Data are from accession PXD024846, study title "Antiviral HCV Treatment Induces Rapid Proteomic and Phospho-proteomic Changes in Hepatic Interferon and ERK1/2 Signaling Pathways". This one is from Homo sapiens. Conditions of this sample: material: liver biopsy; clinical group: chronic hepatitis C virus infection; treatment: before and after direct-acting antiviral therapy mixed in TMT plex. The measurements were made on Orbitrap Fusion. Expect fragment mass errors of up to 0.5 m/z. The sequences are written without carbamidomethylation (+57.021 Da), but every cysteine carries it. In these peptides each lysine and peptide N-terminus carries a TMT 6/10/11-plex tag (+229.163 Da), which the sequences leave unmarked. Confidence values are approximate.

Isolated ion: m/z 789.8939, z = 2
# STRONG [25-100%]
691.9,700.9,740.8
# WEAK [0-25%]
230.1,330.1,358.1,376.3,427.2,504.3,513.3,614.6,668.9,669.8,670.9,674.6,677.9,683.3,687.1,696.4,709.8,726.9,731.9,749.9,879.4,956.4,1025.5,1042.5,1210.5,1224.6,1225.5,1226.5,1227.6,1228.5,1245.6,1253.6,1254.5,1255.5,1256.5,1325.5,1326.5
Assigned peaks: nothing assigned
Putative IDs: not identified
Precursor neutral mass: 1577.773 Da